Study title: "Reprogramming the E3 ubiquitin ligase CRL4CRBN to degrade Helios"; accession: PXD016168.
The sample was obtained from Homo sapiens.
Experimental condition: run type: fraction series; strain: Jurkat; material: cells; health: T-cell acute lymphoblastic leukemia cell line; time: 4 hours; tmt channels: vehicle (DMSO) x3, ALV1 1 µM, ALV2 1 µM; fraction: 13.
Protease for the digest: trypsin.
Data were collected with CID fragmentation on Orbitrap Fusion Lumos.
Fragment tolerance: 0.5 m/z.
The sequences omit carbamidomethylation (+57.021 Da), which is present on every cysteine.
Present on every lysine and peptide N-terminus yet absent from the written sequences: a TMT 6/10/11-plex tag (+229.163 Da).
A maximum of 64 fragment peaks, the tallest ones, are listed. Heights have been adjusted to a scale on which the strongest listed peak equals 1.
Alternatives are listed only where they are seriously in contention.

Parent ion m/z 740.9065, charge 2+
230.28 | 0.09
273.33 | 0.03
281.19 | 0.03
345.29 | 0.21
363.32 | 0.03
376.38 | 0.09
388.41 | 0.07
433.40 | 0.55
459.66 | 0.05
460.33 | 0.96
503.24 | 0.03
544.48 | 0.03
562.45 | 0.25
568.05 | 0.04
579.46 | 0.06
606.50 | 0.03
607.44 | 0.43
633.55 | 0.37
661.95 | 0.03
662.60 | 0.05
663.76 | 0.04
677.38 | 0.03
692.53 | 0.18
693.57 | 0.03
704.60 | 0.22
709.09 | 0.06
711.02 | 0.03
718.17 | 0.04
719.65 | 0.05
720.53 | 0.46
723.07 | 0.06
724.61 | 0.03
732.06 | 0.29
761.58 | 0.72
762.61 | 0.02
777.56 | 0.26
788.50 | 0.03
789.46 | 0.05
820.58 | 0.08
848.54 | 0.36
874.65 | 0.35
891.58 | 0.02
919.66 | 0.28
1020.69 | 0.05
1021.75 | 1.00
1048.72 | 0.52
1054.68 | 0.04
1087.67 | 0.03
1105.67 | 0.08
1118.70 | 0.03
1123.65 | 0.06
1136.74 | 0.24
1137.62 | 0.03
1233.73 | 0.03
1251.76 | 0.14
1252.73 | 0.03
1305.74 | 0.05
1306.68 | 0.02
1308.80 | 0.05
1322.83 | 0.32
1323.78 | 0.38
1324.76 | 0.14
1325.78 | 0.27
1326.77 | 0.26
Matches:
1. DDFLGAAEGK - firm
Formula: C60[13C]8H107N13[15N]2O21; Share of listed intensity explained: 75%; Organism: Homo sapiens
Assignments: 345.29 -> b(1) | 376.38 -> y(1) | 433.40 -> y(2) | 460.33 -> b(2) | 544.48 -> y(3)-18 | 562.45 -> y(3) | 579.46 -> a(3) | 607.44 -> b(3) | 633.55 -> y(4) | 692.53 -> a(4) | 704.60 -> y(5) | 720.53 -> b(4) | 732.06 -> p-18(2+) | 761.58 -> y(6) | 762.61 -> y(6) isotope | 777.56 -> b(5) | 820.58 -> a(6) | 848.54 -> b(6) | 874.65 -> y(7) | 891.58 -> a(7) | 919.66 -> b(7) | 1020.69 -> a(8) | 1021.75 -> y(8) | 1048.72 -> b(8) | 1087.67 -> b(9)-18 | 1105.67 -> b(9) | 1118.70 -> y(9)-18 | 1136.74 -> y(9) | 1137.62 -> y(9) isotope